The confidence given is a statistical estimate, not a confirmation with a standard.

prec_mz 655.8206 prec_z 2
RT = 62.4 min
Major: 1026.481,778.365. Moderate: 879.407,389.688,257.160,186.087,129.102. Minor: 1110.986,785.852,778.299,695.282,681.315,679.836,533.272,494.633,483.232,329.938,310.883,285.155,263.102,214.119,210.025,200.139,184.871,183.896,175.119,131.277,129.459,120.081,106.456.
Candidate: AGGVFTPGAAFC(+57.02)R, 0.99
PTMs: carbamidomethylation on C12
Chemical formula: C58H87N17O16S
Theoretical neutral mass: 1309.6237 Da
Taxon: Sus scrofa
Observed mass: 1309.627 Da
Peaks accounted for: 778.365 (y7); 1026.481 (y9); 879.407 (y8); 257.160 (a4); 186.087 (b3); 389.688 (y7++); 120.081 (Imm-F); 175.119 (y1); 533.272 (b6); 285.155 (b4); 681.315 (y6); 214.119 (int(GGV))

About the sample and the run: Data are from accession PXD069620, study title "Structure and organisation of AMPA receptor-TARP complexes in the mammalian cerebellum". Sample origin: Sus scrofa domesticus. Experimental condition: material: cerebellar synaptosome AMPA receptor complexes; treatment: GluA4 nanobody (Nb74) pull-down. The proteins had been digested by trypsin. MS instrument: Q Exactive Plus | fragmentation: HCD.